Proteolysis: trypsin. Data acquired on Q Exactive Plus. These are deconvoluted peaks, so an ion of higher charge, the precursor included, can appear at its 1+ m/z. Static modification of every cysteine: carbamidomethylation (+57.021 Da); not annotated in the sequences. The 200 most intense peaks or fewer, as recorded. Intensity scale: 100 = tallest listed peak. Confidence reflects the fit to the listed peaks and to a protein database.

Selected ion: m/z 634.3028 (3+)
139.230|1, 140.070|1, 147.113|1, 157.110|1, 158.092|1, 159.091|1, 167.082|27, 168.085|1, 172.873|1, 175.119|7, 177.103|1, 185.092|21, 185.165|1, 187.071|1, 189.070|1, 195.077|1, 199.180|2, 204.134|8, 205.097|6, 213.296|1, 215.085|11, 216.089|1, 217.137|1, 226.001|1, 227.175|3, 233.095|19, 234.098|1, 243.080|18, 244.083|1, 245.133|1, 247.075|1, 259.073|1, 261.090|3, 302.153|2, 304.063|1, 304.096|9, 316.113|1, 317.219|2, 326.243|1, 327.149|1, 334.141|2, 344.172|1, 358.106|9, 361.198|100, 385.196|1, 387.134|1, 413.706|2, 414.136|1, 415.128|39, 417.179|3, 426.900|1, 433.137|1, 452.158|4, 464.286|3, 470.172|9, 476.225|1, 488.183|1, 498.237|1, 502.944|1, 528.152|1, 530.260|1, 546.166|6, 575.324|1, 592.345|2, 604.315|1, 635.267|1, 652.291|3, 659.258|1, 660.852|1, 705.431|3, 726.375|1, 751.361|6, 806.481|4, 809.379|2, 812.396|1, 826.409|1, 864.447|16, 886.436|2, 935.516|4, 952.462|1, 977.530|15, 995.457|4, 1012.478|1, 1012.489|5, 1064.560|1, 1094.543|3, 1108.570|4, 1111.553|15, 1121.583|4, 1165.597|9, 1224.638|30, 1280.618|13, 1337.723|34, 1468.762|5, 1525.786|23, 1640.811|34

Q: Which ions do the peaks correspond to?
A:
mz,ion
175.119,y1
361.198,y2
476.225,y3
385.196,y5++
826.409,y6
413.706,y6++
1012.489,y7
1111.553,y8
1224.638,y9
1337.723,y10
1468.762,y11
1525.786,y12
1640.811,y13
886.436,y14++
261.090,b2
433.137,b4
157.110,y1-H2O
158.092,y1-NH3
344.172,y2-NH3
809.379,y6-NH3
995.457,y7-NH3
498.237,y7-NH3++
604.315,y9-NH3++
660.852,y10-NH3++
726.375,y11-NH3++
812.396,y13-NH3++
243.080,b2-H2O
358.106,b3-H2O
415.128,b4-H2O
546.166,b5-H2O
659.258,b6-H2O
233.095,a2
189.070,internal-GM
199.180,internal-II-CO
217.137,internal-MI-CO
227.175,internal-II
245.133,internal-MI
247.075,internal-MD
302.153,internal-GMI
304.096,internal-MDG
326.243,internal-IIV
417.179,internal-DGMI
159.091,immonium W
234.098,a2 isotope
244.083,b2-H2O isotope

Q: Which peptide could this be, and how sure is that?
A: EMDGMIIVWGHRDWR
P(correct): 0.99

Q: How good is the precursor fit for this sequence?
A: The deviation from the calculated m/z of 634.3030 is -0.4 ppm.

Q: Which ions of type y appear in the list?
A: y1, y2, y3, y5, y6, y7, y8, y9, y10, y11, y12, y13 and y14.

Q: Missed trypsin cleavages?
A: The count is 1, after R12.